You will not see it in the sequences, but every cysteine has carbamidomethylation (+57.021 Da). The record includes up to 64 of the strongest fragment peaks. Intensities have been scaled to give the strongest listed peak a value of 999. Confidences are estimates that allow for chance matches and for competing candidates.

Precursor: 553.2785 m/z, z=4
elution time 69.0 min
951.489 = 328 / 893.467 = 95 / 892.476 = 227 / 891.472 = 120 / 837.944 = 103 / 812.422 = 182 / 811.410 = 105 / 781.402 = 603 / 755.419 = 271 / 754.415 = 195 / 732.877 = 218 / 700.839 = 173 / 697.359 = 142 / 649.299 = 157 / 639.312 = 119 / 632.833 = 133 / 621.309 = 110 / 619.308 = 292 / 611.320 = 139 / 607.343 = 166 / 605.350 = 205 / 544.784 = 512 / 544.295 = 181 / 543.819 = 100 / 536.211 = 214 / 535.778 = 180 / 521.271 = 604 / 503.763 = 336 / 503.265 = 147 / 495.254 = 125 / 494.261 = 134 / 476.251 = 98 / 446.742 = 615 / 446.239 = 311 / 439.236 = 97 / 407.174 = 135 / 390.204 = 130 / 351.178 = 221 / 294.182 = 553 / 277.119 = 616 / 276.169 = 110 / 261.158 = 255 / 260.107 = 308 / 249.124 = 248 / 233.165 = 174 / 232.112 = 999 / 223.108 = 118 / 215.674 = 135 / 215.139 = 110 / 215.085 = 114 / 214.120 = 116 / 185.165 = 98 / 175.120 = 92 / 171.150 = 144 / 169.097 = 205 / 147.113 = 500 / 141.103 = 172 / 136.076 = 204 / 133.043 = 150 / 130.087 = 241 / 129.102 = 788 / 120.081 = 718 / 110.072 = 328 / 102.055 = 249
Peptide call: CVFELPAENAKPHDVEINK
Confidence: 99%
Elemental formula: C97H152N26O31S | Error: +0.5 ppm | Matched intensity: 54% | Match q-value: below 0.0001 | Protein: Vesicle-associated membrane protein-associated protein B (Vapb, Q9QY76) | Protein positions: 121-139 | Protein's organism: Mus musculus | Precursor neutral mass: 2209.085 Da
Marked peaks:
951.489 = 328 "y8" / 893.467 = 95 "y16-H2O^2" / 892.476 = 227 "none" / 891.472 = 120 "none" / 837.944 = 103 "y15^2" / 812.422 = 182 "none" / 811.410 = 105 "none" / 781.402 = 603 "y14^2" / 755.419 = 271 "none" / 754.415 = 195 "none" / 732.877 = 218 "y13^2" / 700.839 = 173 "none" / 697.359 = 142 "y12^2" / 649.299 = 157 "b5" / 639.312 = 119 "none" / 632.833 = 133 "y11^2" / 621.309 = 110 "b11-H2O^2" / 619.308 = 292 "none" / 611.320 = 139 "none" / 607.343 = 166 "none" / 605.350 = 205 "none" / 544.784 = 512 "none" / 544.295 = 181 "none" / 543.819 = 100 "none" / 536.211 = 214 "none" / 535.778 = 180 "none" / 521.271 = 604 "y14^3" / 503.763 = 336 "none" / 503.265 = 147 "none" / 495.254 = 125 "none" / 494.261 = 134 "none" / 476.251 = 98 "y8^2" / 446.742 = 615 "none" / 446.239 = 311 "none" / 439.236 = 97 "none" / 407.174 = 135 "b3" / 390.204 = 130 "int. FEL" / 351.178 = 221 "none" / 294.182 = 553 "none" / 277.119 = 616 "int. FE" / 276.169 = 110 "none" / 261.158 = 255 "y2" / 260.107 = 308 "b2" / 249.124 = 248 "int. FE-CO" / 233.165 = 174 "none" / 232.112 = 999 "a2" / 223.108 = 118 "none" / 215.674 = 135 "none" / 215.139 = 110 "none" / 215.085 = 114 "none" / 214.120 = 116 "none" / 185.165 = 98 "none" / 175.120 = 92 "none" / 171.150 = 144 "none" / 169.097 = 205 "int. PA" / 147.113 = 500 "y1" / 141.103 = 172 "int. PA-CO" / 136.076 = 204 "none" / 133.043 = 150 "a1" / 130.087 = 241 "y1-NH3" / 129.102 = 788 "y1-H2O" / 120.081 = 718 "immonium F" / 110.072 = 328 "immonium H" / 102.055 = 249 "immonium E"

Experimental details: The biological material was derived from Mus musculus. Recorded for this sample: genotype: wild type; health: healthy. Proteins were proteolysed with trypsin. Run on Q Exactive HF-X, fragmented with HCD.